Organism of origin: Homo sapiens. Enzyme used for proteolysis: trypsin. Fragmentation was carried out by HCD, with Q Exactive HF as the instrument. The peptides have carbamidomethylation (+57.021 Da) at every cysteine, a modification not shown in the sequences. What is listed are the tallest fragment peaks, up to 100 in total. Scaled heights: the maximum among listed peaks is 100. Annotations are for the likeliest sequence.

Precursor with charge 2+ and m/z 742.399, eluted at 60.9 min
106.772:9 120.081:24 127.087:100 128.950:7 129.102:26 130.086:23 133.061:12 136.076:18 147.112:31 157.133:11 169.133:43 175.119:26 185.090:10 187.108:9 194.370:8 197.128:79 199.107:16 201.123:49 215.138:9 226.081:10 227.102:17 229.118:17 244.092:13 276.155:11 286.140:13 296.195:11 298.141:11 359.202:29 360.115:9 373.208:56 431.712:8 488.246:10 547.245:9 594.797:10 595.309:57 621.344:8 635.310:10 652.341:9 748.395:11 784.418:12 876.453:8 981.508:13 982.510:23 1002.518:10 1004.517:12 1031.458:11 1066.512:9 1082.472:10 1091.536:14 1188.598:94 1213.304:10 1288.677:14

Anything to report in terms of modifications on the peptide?
Negative.

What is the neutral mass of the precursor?
1482.783 Da, calculated as (m/z − 1.00728) × 2.

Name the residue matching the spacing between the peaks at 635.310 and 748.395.
Observed 113.085, residue mass 113.084, matched to leucine or isoleucine (L/I).

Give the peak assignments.
imm F 120.081
a2 169.133
y1 175.119
b2 197.128
b3 296.195
y3 359.202
y4 488.246
y10^2 594.797
y5 635.310
y6 748.395
y7 876.453
y8 1004.517
y9 1091.536
y10 1188.598

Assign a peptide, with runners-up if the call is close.
VPVPSQQLFEPSR
ID confidence: confident, 99%
Next best: none